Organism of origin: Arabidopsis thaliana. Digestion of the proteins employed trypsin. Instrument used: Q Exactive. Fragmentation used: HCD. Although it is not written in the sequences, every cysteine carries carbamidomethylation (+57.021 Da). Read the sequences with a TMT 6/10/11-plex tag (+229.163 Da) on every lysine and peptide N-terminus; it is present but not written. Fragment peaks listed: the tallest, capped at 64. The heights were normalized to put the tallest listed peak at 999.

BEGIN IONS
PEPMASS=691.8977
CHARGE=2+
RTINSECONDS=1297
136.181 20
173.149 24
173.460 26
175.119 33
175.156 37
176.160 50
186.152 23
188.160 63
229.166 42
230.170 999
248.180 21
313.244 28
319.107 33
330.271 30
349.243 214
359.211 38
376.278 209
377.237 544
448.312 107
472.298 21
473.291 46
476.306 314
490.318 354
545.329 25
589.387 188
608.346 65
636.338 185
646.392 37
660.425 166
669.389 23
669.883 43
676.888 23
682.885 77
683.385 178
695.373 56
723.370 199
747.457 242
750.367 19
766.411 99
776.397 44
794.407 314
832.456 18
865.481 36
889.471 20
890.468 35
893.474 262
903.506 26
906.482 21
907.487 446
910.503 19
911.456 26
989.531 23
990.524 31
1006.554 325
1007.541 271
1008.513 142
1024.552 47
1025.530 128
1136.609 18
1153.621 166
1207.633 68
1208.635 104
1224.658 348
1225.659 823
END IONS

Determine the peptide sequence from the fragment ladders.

The precursor sits at m/z 691.8977 with charge 2+, so the neutral mass is 1381.781 Da.

Take water plus a proton (19.018) as the start and read the y series from the C-terminus:
y1 376.278: +357.260 = K(+229.16)
y2 490.318: +114.040 = N
y3 589.387: +99.069 = V
y4 660.425: +71.038 = A
y5 747.457: +87.032 = S
y6 907.487: +160.030 = C(+57.02)
y7 1006.554: +99.067 = V
Step from the last y ion to MH+: 376.23 = F with the terminal +229.16

b-ion ladder, read starting at the N-terminus, from a single proton (1.007):
b1 377.237: +376.230 = F with the terminal +229.16
b2 476.306: +99.069 = V
b3 636.338: +160.032 = C(+57.02)
b4 723.370: +87.032 = S
b5 794.407: +71.037 = A
b6 893.474: +99.067 = V
The gap from the last b ion to the whole peptide (MH+, less water) is 471.30, which corresponds to a gap consistent with K(+229.16) + N

Spectrum assigned to FVCSAVNK (calc. 1381.779 Da).

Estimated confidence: very strong, 99%
What each peak is: whole tag 230.170; b1 377.237; y6 907.487; y2 490.318; y7 1006.554; b2 476.306; b5 794.407; b6 893.474; y5 747.457; a1 349.243; y1 376.278; b4 723.370; y3 589.387; b3 636.338; parent-NH3++ 683.385; y4 660.425; a2 448.312; a5 766.411; parent-H2O++ 682.885; a3 608.346; a4 695.373; y2-NH3 473.291; b5-H2O 776.397; a6 865.481; y6-NH3 890.468; int. CSA 319.107; y7-NH3 989.531; y6-H2O 889.471
Likely interfering peptide: ELTTSAASFAR, charge 2, m/z 691.87; its peaks: y1 175.119; b2 472.298; b6 832.456; y9 911.456; b8 990.524; b10 1208.635